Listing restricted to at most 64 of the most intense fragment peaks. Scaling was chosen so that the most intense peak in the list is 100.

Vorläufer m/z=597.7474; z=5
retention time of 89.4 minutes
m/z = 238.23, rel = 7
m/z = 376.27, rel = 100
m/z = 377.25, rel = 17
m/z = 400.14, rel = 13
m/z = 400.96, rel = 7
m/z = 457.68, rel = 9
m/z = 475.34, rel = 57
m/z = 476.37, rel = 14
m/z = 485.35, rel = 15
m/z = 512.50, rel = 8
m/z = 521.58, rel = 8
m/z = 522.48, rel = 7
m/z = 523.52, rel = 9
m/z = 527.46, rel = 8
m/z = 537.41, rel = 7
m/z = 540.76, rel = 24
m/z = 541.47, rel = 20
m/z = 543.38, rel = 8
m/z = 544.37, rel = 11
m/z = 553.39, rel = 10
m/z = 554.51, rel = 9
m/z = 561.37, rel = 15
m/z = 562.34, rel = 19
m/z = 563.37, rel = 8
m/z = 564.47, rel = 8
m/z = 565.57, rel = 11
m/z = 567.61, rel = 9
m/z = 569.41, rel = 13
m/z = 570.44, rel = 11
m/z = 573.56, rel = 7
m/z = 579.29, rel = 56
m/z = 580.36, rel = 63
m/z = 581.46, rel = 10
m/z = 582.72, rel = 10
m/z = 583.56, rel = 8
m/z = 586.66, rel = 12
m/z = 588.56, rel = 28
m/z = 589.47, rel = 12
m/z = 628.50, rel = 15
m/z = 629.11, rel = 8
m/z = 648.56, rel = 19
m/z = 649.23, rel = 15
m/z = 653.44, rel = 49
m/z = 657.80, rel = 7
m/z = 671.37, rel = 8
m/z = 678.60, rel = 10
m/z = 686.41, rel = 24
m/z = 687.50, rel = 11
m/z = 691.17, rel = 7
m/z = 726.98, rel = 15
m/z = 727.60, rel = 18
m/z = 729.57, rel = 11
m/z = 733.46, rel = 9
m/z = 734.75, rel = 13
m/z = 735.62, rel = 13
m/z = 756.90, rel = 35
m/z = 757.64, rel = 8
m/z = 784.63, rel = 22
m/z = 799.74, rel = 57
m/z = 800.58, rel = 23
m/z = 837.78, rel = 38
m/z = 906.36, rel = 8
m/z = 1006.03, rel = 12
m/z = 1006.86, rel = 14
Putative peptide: [+229.1629]-ELTLLDQPYIRDPNISVAELVK[+229.1629] 0.99
Modifications: a TMT 6/10/11-plex tag on the N-terminus and a TMT 6/10/11-plex tag on K22 | Elemental formula: C130[13C]8H228N30[15N]2O40 | Theoretical neutral mass: 2983.7000 Da | Error: +0.2 ppm | Matched intensity: 26% | Backbone bonds with an ion: 7 of 21
What each peak is: {"y2++": 238.23, "y1+": 376.27, "y1+ isotope": 377.25, "y2+": 475.34, "y2+ isotope": 476.37, "y8++": 544.37, "y3+": 588.56, "y3+ isotope": 589.47, "b4+": 686.41, "b4+ isotope": 687.50, "y16+++": 691.17, "b15++": 1006.03}

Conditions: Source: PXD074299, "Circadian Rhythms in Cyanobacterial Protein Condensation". Derived from Synechococcus elongatus PCC 7942 = FACHB-805. Sample conditions: strain: PCC 7942; time: dawn; extract: insoluble pellet fraction. Proteins were cut into peptides with trypsin. Data were collected with CID fragmentation on Orbitrap Fusion Lumos. The fragment scans are low resolution (about ±0.5 m/z).